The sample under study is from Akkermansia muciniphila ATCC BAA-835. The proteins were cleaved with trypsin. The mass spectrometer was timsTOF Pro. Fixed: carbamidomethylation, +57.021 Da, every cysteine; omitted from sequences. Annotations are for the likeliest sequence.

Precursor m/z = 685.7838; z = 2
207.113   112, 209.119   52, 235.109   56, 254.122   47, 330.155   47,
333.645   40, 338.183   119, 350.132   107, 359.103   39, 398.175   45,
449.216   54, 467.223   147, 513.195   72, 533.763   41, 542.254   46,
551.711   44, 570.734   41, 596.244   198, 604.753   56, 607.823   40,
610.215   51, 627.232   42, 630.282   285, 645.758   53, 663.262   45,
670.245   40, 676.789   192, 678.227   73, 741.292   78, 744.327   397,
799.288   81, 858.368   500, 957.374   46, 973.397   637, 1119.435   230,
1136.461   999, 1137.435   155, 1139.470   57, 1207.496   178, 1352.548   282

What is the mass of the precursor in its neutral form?
Applying (m/z − 1.00728) × 2 yields 1369.553 Da.

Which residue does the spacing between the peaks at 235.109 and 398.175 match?
For a gap of 163.066, the match is tyrosine (Y), with residue mass 163.063.

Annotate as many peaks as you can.
- 207.11: a2
- 235.11: b2
- 338.18: y2
- 350.13: internal-AYD
- 398.18: b3
- 449.22: y3-H2O
- 467.22: y3
- 513.20: b4
- 610.22: b5-NH3
- 627.23: b5
- 630.28: y4
- 744.33: y5
- 858.37: y6
- 973.40: y7
- 1119.44: y8-NH3
- 1136.46: y8
- 1207.50: y9

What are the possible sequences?
YAYDNNYEYR, 0.99

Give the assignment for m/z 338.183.
m/z 338.183, ion y2, the last 2 residues (YR), charge 1+.

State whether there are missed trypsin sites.
No site was missed.

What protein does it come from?
Lipoprotein (Amuc_0074, B2ULD0), residues 97 to 106.